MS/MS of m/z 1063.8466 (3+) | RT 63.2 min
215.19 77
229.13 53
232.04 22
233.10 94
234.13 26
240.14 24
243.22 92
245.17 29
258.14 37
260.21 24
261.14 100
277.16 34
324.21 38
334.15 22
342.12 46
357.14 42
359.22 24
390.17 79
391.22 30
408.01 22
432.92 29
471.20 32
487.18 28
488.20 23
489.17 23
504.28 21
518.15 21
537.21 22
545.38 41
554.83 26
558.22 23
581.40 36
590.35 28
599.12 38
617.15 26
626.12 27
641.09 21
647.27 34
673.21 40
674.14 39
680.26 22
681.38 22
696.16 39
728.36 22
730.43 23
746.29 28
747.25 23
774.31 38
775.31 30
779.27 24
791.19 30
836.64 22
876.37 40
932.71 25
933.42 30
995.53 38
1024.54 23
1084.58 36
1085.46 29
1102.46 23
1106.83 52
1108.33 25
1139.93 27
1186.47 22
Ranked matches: {"GWHNTGTLGAIAAAC(+57.02)AVGYAEELTQEELEK": "90%"}
Chemical formula: C138H213N37O48S
Calculated mass: 3188.5084 Da
Error: +3.0 ppm
Matched intensity: 13%
Taxon: Bacillus subtilis
Neutral mass: 3188.518 Da
Stretches of unproven order: G1-A10, A14-L23, T24-Q25, E27-K30
Assigned peaks: 518.15 = y4 | 647.27 = y5 | 324.21 = y5^2+ | 876.37 = y7 | 995.53 = b10 | 1108.33 = b11 | 554.83 = b11^2+ | 590.35 = b12^2+ | 626.12 = b13^2+

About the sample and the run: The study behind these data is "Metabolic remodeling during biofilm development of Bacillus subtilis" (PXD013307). Species sampled: Bacillus subtilis subsp. subtilis NCIB 3610 = ATCC 6051 = DSM 10. The sample: strain: NCIB 3610; material: pellicle biofilm cells; time: 28 h. Digestion was done with trypsin. Peptide fragmentation: HCD. Fragments were measured at unit resolution, so match them within 0.5 m/z.